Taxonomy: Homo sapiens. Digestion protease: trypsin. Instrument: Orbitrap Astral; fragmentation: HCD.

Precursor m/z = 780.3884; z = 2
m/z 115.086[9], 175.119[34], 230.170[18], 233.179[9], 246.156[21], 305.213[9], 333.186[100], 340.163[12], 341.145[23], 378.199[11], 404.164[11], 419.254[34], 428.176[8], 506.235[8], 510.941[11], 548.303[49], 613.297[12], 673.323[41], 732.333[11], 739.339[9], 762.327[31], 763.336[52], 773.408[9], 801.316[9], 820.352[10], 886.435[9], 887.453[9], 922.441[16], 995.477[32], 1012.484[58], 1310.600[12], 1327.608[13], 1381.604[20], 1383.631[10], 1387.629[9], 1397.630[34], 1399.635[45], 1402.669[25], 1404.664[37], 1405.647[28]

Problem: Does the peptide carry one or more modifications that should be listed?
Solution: Yes, namely a TMTpro tag on the N-terminus and deamidation on N9.

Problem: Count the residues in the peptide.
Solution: It contains 12 residues.

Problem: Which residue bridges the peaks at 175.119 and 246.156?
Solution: The spacing comes out at 71.037. That corresponds to alanine (A), residue mass 71.037.

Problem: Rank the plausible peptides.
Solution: [TMTpro]-NEPQNPGAN[Deamidated]SAR
Confidence: firm
Alternative assignments: none in contention

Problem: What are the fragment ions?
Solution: 175.119 (y1), 246.156 (y2), 333.186 (y3), 673.323 (y7), 1012.484 (y10), 419.254 (b1), 548.303 (b2), 773.408 (b4), 887.453 (b5), 340.163 (internal-PQN), 341.145 (internal-PGAN[Deamidated]), 428.176 (internal-PGAN[Deamidated]S), 305.213 (intact tag)

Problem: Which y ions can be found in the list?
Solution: y1, y2, y3, y7 and y10.